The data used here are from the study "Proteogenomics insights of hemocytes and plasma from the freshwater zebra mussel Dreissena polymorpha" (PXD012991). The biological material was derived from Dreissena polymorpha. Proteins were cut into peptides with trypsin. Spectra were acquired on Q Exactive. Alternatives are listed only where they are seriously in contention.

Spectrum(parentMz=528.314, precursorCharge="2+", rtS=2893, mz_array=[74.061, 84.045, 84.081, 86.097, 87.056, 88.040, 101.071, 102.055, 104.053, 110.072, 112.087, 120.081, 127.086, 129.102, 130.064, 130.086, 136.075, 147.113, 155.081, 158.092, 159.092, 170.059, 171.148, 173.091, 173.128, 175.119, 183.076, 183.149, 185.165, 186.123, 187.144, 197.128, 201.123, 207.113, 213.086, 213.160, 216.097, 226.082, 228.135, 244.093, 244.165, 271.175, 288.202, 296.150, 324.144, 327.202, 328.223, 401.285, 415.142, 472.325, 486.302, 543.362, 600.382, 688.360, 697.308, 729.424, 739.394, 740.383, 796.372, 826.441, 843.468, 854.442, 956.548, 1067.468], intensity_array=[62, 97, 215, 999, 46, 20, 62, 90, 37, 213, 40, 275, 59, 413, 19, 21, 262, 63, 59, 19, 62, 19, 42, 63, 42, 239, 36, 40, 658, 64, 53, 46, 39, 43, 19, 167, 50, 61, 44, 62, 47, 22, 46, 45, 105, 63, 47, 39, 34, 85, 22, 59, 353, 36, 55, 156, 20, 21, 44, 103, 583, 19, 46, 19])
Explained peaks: 175.119 [y1 +R], 288.202 [y2 +L], 401.285 [y3 +L], 472.325 [y4 +A], 543.362 [y5 +A], 600.382 [y6 +G], 729.424 [y7 +E], 843.468 [y8 +N], 956.548 [y9 +I], 213.160 [b2 +VI], 327.202 [b3 +N], 158.092 [y1-17], 271.175 [y2-17], 826.441 [y8-17], 185.165 [a2], 216.097 [int NE-28], 226.082 [int NE-18], 228.135 [int IN], 244.093 [int NE], 84.045 [immonium E-18], 86.097 [immonium L/I], 87.056 [immonium N], 102.055 [immonium E], 112.087 [immonium R-17]
Assignment: VINEGAALLR (confidence 0.99)
PTMs: none; Explained intensity: 59%; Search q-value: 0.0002; Source protein: Serine/threonine-protein phosphatase (DPMN_027203, A0A9D4LSF6); Position in protein: 61-70; Organism: Dreissena polymorpha; Measured neutral mass: 1054.613 Da; Order taken from the database: none